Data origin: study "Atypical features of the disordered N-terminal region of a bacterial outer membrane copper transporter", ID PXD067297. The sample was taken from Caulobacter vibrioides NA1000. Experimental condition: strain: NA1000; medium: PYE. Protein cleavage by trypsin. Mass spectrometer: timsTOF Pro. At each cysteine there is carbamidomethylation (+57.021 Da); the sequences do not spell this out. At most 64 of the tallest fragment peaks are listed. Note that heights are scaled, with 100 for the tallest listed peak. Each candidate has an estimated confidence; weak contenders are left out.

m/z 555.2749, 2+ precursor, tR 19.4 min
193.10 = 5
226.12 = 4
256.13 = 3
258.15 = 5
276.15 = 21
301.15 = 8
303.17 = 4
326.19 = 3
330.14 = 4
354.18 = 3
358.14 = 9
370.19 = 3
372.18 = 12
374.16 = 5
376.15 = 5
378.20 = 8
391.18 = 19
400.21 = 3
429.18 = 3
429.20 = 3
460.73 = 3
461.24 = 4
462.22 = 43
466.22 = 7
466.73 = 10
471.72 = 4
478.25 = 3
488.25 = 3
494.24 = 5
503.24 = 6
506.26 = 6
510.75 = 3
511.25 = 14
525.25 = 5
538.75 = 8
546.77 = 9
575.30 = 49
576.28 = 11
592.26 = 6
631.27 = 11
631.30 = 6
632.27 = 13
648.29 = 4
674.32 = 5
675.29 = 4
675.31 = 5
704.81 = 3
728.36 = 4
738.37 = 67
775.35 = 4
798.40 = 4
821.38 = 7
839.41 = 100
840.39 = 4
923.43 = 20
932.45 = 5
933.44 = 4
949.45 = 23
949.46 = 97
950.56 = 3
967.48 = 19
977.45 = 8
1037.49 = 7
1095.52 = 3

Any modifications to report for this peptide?
No, none to report.

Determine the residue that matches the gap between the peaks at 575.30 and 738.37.
Gap of 163.07 observed, consistent with residue mass 163.06 for tyrosine (Y).

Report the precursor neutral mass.
1108.535 Da, obtained as 2 × (m/z − 1.00728).

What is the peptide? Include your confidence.
AAQTYLADEK
Match confidence: high
Competing matches: none in contention

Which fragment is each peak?
m/z 258.15: y2-H2O
m/z 276.15: y2
m/z 301.15: internal-AQT
m/z 354.18: b4-H2O
m/z 372.18: b4
m/z 374.16: y3-NH3
m/z 378.20: internal-TYL
m/z 391.18: y3
m/z 429.20: internal-LADE
m/z 462.22: y4
m/z 506.26: internal-QTYL
m/z 510.75: y9-H2O²⁺
m/z 511.25: y9-NH3²⁺
m/z 546.77: precursor-NH3²⁺
m/z 575.30: y5
m/z 631.30: b6-NH3
m/z 738.37: y6
m/z 839.41: y7
m/z 949.46: y8-H2O
m/z 967.48: y8

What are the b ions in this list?
b4.

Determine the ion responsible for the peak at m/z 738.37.
m/z 738.37 is assigned as y6, that is, the last 6 residues (YLADEK), charge 1+.